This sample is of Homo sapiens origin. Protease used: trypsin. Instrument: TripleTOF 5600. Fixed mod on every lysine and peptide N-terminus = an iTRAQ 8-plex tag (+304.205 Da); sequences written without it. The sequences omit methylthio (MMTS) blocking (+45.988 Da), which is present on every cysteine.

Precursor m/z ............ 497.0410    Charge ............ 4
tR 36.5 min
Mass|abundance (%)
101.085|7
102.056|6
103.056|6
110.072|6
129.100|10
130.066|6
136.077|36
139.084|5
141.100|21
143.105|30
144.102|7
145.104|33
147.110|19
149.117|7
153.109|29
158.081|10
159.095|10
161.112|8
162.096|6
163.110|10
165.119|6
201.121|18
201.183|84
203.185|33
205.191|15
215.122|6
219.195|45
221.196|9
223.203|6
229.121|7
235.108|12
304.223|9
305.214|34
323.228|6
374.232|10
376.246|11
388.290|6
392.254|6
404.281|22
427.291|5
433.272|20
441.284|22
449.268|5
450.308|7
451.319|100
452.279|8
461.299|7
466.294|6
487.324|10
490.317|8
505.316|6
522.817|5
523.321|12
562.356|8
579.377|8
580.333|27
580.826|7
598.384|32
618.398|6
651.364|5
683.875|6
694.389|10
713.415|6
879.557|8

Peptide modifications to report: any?
Negative.

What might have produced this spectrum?
1. SGKYDLDFK - secure, 99%

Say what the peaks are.
451.319 [y1+], 136.077 [immonium Y], 305.214 [cleaved tag], 598.384 [y2+], 580.333 [b5++], 441.284 [b3++], 694.389 [b7++], 713.415 [y3+], 449.268 [b2+], 522.817 [b4++]

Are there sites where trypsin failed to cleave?
n = 1; after K3.

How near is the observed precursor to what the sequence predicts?
Taking 497.0422 as the calculated m/z, the error equals -2.4 ppm.

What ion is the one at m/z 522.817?
m/z 522.817 is b4++: the first 4 residues (SGKY), charge 2+.